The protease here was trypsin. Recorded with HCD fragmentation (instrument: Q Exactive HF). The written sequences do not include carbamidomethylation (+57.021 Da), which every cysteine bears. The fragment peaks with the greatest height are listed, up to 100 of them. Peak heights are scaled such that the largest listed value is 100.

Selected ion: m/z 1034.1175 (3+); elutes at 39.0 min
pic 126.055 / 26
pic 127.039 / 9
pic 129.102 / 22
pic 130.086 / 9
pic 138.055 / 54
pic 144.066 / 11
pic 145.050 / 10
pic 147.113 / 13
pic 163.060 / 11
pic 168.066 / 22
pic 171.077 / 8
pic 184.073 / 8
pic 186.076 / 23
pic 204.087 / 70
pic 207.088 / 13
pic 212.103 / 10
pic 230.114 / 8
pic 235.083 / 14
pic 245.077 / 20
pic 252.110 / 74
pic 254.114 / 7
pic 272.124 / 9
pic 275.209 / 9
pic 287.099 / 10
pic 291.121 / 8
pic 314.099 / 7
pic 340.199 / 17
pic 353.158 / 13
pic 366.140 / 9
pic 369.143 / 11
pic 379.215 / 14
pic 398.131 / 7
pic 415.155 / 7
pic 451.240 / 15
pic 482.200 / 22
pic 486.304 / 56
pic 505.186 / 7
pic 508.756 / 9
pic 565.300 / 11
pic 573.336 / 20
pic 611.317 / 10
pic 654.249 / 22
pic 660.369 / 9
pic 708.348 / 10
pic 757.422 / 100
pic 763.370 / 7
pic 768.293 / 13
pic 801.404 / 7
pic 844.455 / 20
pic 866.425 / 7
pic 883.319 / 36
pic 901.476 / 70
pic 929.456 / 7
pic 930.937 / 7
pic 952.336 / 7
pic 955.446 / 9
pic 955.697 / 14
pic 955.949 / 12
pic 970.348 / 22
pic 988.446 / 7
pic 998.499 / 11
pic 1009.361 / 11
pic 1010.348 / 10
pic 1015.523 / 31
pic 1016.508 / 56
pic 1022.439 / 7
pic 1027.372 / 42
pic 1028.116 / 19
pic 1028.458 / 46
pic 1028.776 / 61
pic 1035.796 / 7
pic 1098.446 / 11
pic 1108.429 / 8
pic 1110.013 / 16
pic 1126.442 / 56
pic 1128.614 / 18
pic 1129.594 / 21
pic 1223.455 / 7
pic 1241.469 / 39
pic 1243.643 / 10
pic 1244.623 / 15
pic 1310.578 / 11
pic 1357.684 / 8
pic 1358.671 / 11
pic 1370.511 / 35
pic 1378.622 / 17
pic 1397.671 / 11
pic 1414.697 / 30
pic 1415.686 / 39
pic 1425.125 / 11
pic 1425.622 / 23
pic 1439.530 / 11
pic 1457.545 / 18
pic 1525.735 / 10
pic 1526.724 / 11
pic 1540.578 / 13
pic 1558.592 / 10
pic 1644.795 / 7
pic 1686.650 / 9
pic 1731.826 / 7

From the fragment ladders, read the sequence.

The uncharged mass of the precursor at m/z 1034.1175 (3+) is 3099.331 Da.

The y series goes from the C-terminus, and its starting value is water plus a proton (19.018):
y1 147.113: +128.095 = K
y2 275.209: +128.096 = K
y4 486.304: +211.095 = perhaps N + P (order unknown)
y5 573.336: +87.032 = S
y6 660.369: +87.033 = S
y7 757.422: +97.053 = P
y8 844.455: +87.033 = S
y9 901.476: +57.021 = G
y10 1015.523: +114.047 = N
y? 1357.684: +342.161 = perhaps R + W (order unknown)
y? 1414.697: +57.013 = G
Gap from the last y ion to MH+: 1685.64 = a gap that this step does not resolve

Take a proton (1.007) as the start and read the b series from the N-terminus:
b2 252.110: +251.103 = perhaps H + N (order unknown)
b3 353.158: +101.048 = T
b4 482.200: +129.042 = E
b6 654.249: +172.049 = perhaps D + G (order unknown)
b7 768.293: +114.044 = N
b8 883.319: +115.026 = D
b9 970.348: +87.029 = S
b10 1027.372: +57.024 = G
b11 1126.442: +99.070 = V
b12 1241.469: +115.027 = D
b13 1370.511: +129.042 = E
b14 1457.545: +87.034 = S
b15 1558.592: +101.047 = T
b16 1686.650: +128.058 = Q

So far the sequence reads <251.103>TE<172.049>NDSGVDESTQG<342.161>NGSPSS<211.095>KK, with masses in place of the unread parts.

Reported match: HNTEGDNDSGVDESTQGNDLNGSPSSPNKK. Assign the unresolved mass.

251.103 Da is HN, whose residues add up to 251.102.
172.049 Da is GD, whose residues add up to 172.048.
342.161 Da is NDL, whose residues add up to 342.154.
211.095 Da is PN, whose residues add up to 211.096.
Calculated mass 3099.325 Da; observed 3099.331 Da.

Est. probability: 99%
Annotation:
129.102  y1-H2O
130.086  y1-NH3
147.113  y1
212.103  internal PN
230.114  internal TQ
235.083  b2-NH3
245.077  internal DE
252.110  b2
272.124  internal GVD
275.209  y2
287.099  internal GDN
340.199  internal PNK
353.158  b3
379.215  y7²⁺
415.155  internal QGND
451.240  y9²⁺
482.200  b4
486.304  y4
505.186  b10-H2O²⁺
573.336  y5
611.317  internal PSSPNK
654.249  b6
660.369  y6
757.422  y7
763.370  y15-NH3²⁺
768.293  b7
844.455  y8
883.319  b8
901.476  y9
952.336  b9-H2O
970.348  b9
998.499  y10-NH3
1009.361  b10-H2O
1010.348  b10-NH3
1015.523  y10
1027.372  b10
1028.116  precursor-H2O³⁺
1028.458  precursor-H2O³⁺ 13C
1098.446  a11
1108.429  b11-H2O
1126.442  b11
1223.455  b12-H2O
1241.469  b12
1357.684  y13
1370.511  b13
1397.671  y14-NH3
1414.697  y14
1425.125  y28²⁺
1425.622  y28²⁺ 13C
1439.530  b14-H2O
1457.545  b14
1525.735  y15-NH3
1540.578  b15-H2O
1558.592  b15
1686.650  b16